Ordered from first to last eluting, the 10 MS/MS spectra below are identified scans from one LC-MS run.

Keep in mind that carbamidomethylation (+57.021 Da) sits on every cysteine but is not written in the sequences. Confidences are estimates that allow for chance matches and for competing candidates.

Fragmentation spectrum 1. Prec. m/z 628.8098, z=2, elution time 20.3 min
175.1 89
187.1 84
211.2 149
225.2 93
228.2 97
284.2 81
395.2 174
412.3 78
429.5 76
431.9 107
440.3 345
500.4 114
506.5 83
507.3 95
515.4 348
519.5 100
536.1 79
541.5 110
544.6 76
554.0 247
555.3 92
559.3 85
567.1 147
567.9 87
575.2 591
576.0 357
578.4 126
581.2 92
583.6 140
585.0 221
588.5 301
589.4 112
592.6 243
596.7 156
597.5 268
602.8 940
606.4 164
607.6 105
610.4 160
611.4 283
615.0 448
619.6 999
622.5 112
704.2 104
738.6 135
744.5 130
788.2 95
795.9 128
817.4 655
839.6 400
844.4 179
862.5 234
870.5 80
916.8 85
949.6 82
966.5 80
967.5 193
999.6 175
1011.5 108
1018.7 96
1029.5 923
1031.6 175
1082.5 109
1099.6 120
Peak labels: 175.1 (y1 +R) | 395.2 (y3 +GY) | 817.4 (y7) | 1029.5 (y9 +PD) | 515.4 (y9^2) | 228.2 (b2 +AR) | 440.3 (b4 +PD) | 862.5 (b8) | 431.9 (b8^2) | 1082.5 (b10 +GY) | 507.3 (y4-NH3) | 211.2 (b2-NH3) | 844.4 (b8-H2O) | 412.3 (a4) | 606.4 (a6 or y5-NH3) | 619.6 (p-H2O^2)
Top hit: ARPDGHVEGYR, strong
Neutral mass: 1255.605 Da

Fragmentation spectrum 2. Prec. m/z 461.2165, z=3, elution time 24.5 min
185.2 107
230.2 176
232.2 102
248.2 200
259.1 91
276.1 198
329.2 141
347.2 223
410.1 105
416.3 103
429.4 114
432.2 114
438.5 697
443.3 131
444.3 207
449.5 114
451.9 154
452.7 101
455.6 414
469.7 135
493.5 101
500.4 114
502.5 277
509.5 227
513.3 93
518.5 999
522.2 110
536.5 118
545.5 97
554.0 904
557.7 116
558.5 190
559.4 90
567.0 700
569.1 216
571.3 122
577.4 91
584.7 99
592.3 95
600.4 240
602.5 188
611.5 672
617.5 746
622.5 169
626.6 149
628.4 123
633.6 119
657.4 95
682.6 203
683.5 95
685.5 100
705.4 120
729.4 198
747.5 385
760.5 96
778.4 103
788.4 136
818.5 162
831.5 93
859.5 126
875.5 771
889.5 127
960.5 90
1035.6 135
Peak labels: 248.2 (y2 +TK) | 444.3 (y4 +PV) | 600.4 (y5 +R) | 747.5 (y6 +F) | 818.5 (y7 +A) | 410.1 (y7^2) | 875.5 (y8 +G) | 438.5 (y8^2) | 1035.6 (y9 +C) | 554.0 (y10^2 +A) | 611.5 (y11^2 +D) | 276.1 (b2 +CD) | 469.7 (b8^2) | 230.2 (y2-H2O) | 329.2 (y3-H2O) | 347.2 (y3 or b3) | 518.5 (y9^2 or b9^2) | 455.6 (p-H2O^3)
Top hit: CDACGAFRPVTK, very strong
Neutral mass: 1380.628 Da

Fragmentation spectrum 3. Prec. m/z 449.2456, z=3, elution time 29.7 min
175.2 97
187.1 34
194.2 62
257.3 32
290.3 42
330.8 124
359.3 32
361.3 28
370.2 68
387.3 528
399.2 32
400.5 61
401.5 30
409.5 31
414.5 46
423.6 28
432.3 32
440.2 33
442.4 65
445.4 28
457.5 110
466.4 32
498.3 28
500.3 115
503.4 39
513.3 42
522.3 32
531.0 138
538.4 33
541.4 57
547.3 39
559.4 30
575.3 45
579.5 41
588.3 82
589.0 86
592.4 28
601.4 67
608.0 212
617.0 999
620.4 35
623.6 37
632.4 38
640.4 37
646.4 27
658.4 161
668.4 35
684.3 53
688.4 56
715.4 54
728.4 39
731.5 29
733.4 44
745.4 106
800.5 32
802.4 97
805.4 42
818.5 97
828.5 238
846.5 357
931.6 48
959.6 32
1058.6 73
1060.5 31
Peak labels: 175.2 (y1 +R) | 290.3 (y2 +D) | 387.3 (y3 +P) | 500.3 (y4 +L) | 601.4 (y5 +T) | 658.4 (y6 +G) | 805.4 (y7 +F) | 531.0 (y9^2 +RV) | 588.3 (y10^2 +D) | 617.0 (y11^2 +G) | 442.4 (b4) | 541.4 (b5 +V) | 688.4 (b6 +F) | 745.4 (b7 +G) | 846.5 (b8 +T) | 959.6 (b9 +L) | 370.2 (y3-NH3) | 640.4 (y6-H2O) | 608.0 (y11-H2O^2) | 728.4 (b7-NH3) | 828.5 (b8-H2O) | 818.5 (a8)
Top hit: LGDRVFGTLPDR, very strong
Neutral mass: 1344.715 Da

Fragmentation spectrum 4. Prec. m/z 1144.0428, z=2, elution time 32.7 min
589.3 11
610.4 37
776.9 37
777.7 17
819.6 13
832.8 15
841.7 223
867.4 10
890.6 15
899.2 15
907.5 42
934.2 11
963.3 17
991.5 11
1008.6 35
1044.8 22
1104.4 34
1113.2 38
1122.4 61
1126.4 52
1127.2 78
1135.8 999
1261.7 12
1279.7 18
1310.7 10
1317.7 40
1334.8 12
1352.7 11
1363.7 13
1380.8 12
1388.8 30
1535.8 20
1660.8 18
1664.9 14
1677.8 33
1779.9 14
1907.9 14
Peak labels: 610.4 (y6) | 907.5 (y9 +PAE) | 1008.6 (y10 +T) | 776.9 (y15^2) | 841.7 (y16^2 +E) | 1044.8 (y20^2) | 1279.7 (b12) | 1380.8 (b13 +T) | 1677.8 (b16 +PAE) | 1317.7 (y13-NH3) | 1388.8 (y14-NH3) | 1535.8 (y15-NH3) | 589.3 (b6-NH3) | 1261.7 (b12-H2O) | 1363.7 (b13-NH3) | 1660.8 (b16-NH3)
Top hit: QAYGADEFAGLRTPAESFGSGR, strong
Neutral mass: 2286.071 Da

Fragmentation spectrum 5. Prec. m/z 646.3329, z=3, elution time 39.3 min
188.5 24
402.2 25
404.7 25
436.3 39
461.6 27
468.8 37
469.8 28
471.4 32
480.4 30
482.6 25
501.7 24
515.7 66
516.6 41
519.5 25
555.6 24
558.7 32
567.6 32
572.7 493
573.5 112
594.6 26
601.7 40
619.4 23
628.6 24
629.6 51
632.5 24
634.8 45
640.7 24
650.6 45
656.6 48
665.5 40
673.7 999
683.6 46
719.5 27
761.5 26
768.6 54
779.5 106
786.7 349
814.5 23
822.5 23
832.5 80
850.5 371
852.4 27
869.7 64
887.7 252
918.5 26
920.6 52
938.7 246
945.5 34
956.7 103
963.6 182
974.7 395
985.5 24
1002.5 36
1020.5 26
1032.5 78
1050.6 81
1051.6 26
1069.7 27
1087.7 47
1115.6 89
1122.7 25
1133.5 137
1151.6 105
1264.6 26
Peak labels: 515.7 (y4) | 572.7 (y5 +G) | 673.7 (y6 +T) | 786.7 (y7 +L) | 887.7 (y8 +T) | 974.7 (y9 +S) | 1087.7 (y10 +L) | 519.5 (b5) | 650.6 (b6 +M) | 779.5 (b7 +E) | 850.5 (b8 +A) | 963.6 (b9 +L) | 482.6 (b9^2) | 1050.6 (b10 +S) | 1151.6 (b11 +T) | 1264.6 (b12 +L) | 683.6 (b13^2 +T) | 768.6 (y7-H2O) | 869.7 (y8-H2O) | 956.7 (y9-H2O) | 761.5 (b7-H2O) | 832.5 (b8-H2O) | 945.5 (b9-H2O) | 1133.5 (b11-H2O) | 573.5 (y5+i) | 1051.6 (b10+i)
Top hit: GKDMSMEALSTLTGNLLR, very strong
Neutral mass: 1935.977 Da

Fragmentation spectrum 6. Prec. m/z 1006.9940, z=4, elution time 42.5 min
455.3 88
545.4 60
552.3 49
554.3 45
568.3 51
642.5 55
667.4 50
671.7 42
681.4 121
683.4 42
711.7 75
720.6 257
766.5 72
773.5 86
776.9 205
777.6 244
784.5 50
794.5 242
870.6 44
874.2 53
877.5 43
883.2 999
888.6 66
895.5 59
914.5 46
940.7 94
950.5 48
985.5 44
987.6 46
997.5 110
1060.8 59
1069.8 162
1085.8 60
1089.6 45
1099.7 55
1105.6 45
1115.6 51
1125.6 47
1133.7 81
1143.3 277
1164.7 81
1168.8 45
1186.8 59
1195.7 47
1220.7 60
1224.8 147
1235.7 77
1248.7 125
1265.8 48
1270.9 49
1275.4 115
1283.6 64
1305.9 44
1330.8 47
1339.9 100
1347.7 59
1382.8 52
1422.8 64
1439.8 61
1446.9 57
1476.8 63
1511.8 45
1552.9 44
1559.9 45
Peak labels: 545.4 (y4) | 773.5 (y6 +ID) | 888.6 (y7 +D) | 1439.8 (y12) | 720.6 (y12^2) | 1552.9 (y13 +L) | 776.9 (y13^2) | 883.2 (y15^2 +PD) | 940.7 (y16^2 +D) | 1069.8 (y18^2 +EE) | 1143.3 (y19^2 +F) | 1224.8 (y20^2 +Y) | 1275.4 (y21^2 +T) | 1339.9 (y22^2 +E) | 552.3 (b5) | 681.4 (b6 +E) | 794.5 (b7 +L) | 1133.7 (b10 +PLE) | 1248.7 (b11 +D) | 1347.7 (b12 +V) | 1476.8 (b13 +E) | 870.6 (y7-H2O) | 1099.7 (y9-NH3) | 1422.8 (y12-NH3) | 1559.9 (b14-H2O) | 766.5 (a7) | 1220.7 (a11)
Top hit: LHSTLELPLEDVETYFEEDPDLPPEIDDIDITRR, very strong
Neutral mass: 4023.947 Da

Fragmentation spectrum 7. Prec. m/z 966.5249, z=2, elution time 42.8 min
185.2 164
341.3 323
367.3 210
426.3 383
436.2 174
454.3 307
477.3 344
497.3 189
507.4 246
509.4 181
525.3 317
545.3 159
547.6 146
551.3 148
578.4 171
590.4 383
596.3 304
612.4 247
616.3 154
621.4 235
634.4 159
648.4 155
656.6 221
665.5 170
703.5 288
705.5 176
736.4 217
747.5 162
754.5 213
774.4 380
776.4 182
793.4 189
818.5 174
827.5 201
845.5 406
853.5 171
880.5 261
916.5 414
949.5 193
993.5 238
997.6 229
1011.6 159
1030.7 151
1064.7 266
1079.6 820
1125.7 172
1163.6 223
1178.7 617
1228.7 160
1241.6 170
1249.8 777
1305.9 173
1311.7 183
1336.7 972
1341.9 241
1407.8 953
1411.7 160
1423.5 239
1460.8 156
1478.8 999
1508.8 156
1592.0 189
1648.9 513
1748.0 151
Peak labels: 477.3 (y4) | 590.4 (y5 +L) | 703.5 (y6 +L) | 774.4 (y7 +A) | 845.5 (y8 +A) | 916.5 (y9 +A) | 1079.6 (y10 +Y) | 1178.7 (y11 +V) | 1249.8 (y12 +A) | 1336.7 (y13 +S) | 1407.8 (y14 +A) | 1478.8 (y15 +A) | 1592.0 (y16 +L) | 1648.9 (y17 +G) | 1748.0 (y18 +V) | 185.2 (b2 +SP) | 341.3 (b4 +VG) | 454.3 (b5 +L) | 525.3 (b6 +A) | 596.3 (b7 +A) | 754.5 (b9 +SA) | 853.5 (b10 +V) | 827.5 (y8-H2O) | 616.3 (y12-H2O^2) | 1460.8 (y15-H2O) | 436.2 (b5-H2O) | 507.4 (b6-H2O) | 578.4 (b7-H2O) | 665.5 (b8-H2O) | 736.4 (b9-H2O) | 426.3 (a5) | 497.3 (a6)
Top hit: SPVGLAASAVYAAALLSNEK, very strong
Neutral mass: 1931.035 Da

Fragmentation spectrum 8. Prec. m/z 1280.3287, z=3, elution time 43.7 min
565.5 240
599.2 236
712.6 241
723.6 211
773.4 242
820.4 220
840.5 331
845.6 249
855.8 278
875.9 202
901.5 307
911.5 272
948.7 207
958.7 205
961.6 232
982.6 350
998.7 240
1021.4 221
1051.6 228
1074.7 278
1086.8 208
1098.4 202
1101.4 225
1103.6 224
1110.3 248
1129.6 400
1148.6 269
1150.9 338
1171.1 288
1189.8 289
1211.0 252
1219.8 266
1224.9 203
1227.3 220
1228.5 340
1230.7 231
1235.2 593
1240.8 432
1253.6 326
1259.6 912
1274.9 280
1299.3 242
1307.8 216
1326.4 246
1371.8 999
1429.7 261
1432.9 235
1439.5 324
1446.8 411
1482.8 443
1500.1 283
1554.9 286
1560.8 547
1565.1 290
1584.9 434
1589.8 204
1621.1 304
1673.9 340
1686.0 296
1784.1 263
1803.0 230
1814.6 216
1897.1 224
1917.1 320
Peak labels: 845.6 (y7) | 723.6 (y13^2) | 1560.8 (y14 +D) | 1673.9 (y15 +I) | 1803.0 (y16 +E) | 1101.4 (y20^2) | 1150.9 (y21^2 +V) | 1299.3 (y24^2 +EPA) | 1429.7 (y26^2 +M[Oxidation]L) | 1500.1 (y28^2 +AA) | 1621.1 (y30^2 +LQ) | 599.2 (b5) | 712.6 (b6 +L) | 840.5 (b7 +Q) | 911.5 (b8 +A) | 982.6 (b9 +A) | 1129.6 (b10 +M[Oxidation]) | 565.5 (b10^2) | 1371.8 (b12 +LE) | 855.8 (b16^2) | 961.6 (b18^2 +VL) | 1326.4 (b25^2) | 1074.7 (b20-H2O^2)
Top hit: KQNEVLQAAM[Oxidation]LEPAVAVLDEIDSGLDIDRLQDVSK, very strong
Neutral mass: 3837.964 Da

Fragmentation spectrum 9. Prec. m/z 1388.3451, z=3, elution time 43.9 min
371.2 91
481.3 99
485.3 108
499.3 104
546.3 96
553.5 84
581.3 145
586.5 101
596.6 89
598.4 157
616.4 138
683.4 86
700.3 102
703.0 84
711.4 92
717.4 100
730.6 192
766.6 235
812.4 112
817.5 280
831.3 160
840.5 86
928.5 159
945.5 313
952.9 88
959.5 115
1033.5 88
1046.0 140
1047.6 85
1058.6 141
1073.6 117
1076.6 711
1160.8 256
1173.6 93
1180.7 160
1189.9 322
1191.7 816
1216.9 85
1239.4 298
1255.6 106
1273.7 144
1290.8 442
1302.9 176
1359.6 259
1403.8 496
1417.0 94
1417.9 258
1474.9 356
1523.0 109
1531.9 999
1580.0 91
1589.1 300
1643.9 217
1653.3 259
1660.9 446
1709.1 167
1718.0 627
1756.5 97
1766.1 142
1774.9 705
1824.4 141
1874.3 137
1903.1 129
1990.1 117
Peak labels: 586.5 (y5) | 730.6 (y7 +GS) | 817.5 (y8 +S) | 945.5 (y9 +Q) | 1076.6 (y10 +M) | 1191.7 (y11 +D) | 596.6 (y11^2) | 1290.8 (y12 +V) | 1403.8 (y13 +L) | 1531.9 (y15 +GA) | 766.6 (y15^2) | 1660.9 (y16 +E) | 831.3 (y16^2) | 1589.1 (y30^2) | 1653.3 (y31^2 +E) | 1718.0 (y32^2 +E) | 616.4 (b6) | 928.5 (y9-NH3) | 1058.6 (y10-H2O) | 1273.7 (y12-NH3) | 1643.9 (y16-NH3) | 1580.0 (y30-H2O^2) | 499.3 (b5-H2O) | 598.4 (b6-H2O) | 711.4 (b7-H2O) | 840.5 (b8-H2O) | 959.5 (a9) | 1474.9 (y14 or y28^2) | 1874.3 (b36^2 or y35^2)
Top hit: LNSTTVIEELDEDLEVGNDTSEVEGALVDMQSGSGLIKR, strong
Neutral mass: 4162.013 Da

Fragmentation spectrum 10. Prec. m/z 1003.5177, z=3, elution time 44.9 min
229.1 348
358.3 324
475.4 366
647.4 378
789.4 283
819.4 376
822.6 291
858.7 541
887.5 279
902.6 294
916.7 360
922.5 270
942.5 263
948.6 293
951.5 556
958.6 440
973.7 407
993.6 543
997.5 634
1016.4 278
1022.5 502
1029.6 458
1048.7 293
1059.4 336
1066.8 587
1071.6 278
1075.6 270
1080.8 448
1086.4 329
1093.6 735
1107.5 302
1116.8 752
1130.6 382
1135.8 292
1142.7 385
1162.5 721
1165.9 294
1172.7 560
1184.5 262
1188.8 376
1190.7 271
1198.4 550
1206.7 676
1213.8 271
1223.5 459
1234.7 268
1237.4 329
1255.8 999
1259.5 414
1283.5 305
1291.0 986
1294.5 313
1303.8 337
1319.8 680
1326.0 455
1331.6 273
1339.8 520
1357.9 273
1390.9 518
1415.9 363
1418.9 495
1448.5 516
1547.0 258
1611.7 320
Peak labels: 822.6 (y7) | 951.5 (y8 +E) | 1022.5 (y9 +A) | 1093.6 (y10 +A) | 1206.7 (y11 +L) | 1319.8 (y12 +I) | 1418.9 (y13 +V) | 1547.0 (y14 +K) | 1016.4 (y18^2) | 1080.8 (y19^2 +E) | 1162.5 (y20^2 +Y) | 1291.0 (y23^2 +ADA) | 1390.9 (y25^2 +EA) | 1448.5 (y26^2 +D) | 229.1 (b2 +ID) | 358.3 (b3 +E) | 1107.5 (b10) | 958.6 (b17^2) | 1029.6 (b19^2 +AA) | 1294.5 (b24^2) | 475.4 (y4-H2O) | 1075.6 (y10-H2O) | 942.5 (y17-H2O^2) | 1071.6 (y19-H2O^2) | 997.5 (p-H2O^3)
Top hit: IDEAADAYEELLEKVILAAEVETAM[Oxidation]KK, very strong
Neutral mass: 3007.531 Da

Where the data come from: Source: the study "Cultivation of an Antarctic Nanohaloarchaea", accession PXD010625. Recorded for this sample: run type: fraction series; organism: Candidatus Nanohaloarchaeum antarcticus with Halorubrum lacusprofundi (enrichment co-culture); material: cells (whole cell protein extract); extract: SDS-PAGE gel slice, in-gel trypsin digest; fraction: gel slice below 52 kDa. Cleavage enzyme: trypsin. Acquisition was done on Orbitrap Fusion Lumos. Fragment masses are of low resolution, good to about 0.5 m/z.